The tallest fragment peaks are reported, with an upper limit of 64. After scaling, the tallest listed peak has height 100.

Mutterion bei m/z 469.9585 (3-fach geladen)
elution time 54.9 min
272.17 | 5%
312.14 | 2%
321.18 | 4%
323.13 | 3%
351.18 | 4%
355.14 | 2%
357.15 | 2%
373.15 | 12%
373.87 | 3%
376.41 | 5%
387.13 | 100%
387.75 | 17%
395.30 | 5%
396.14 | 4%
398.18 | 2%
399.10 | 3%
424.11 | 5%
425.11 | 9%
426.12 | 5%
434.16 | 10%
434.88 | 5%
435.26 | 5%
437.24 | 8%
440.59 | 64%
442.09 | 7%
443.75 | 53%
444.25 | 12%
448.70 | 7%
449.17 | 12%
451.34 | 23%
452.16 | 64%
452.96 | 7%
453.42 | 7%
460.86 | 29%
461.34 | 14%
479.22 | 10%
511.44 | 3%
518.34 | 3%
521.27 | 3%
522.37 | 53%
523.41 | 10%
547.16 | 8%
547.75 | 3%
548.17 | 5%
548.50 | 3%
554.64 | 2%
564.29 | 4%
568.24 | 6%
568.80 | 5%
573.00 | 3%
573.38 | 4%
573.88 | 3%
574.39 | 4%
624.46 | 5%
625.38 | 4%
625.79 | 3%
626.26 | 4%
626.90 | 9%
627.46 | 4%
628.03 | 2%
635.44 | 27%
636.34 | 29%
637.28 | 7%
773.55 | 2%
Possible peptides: {"(tmtpro)-APYHLAK(tmtpro)": "low, 60%", "other": "low, 40%"}
Peak identities:
- y1, 451.34
- y2, 522.37
- y3, 635.44
- b3, 636.34
- b4, 773.55
- b5^2, 443.75
- b6^2, 479.22
- b4^2 or y4^2, 387.13
- y2 M+1, 523.41
- b3 M+1, 637.28

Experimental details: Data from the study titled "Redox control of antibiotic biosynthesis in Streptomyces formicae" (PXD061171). Sample origin: Streptomyces formicae. Sample conditions: material: whole-cell biomass; medium: SFM agar; time: 5 days growth. Proteins were digested with trypsin. The mass spectrometer used was Orbitrap Eclipse, with CID as the fragmentation method. Fragments were measured at unit resolution, so match them within 0.5 m/z.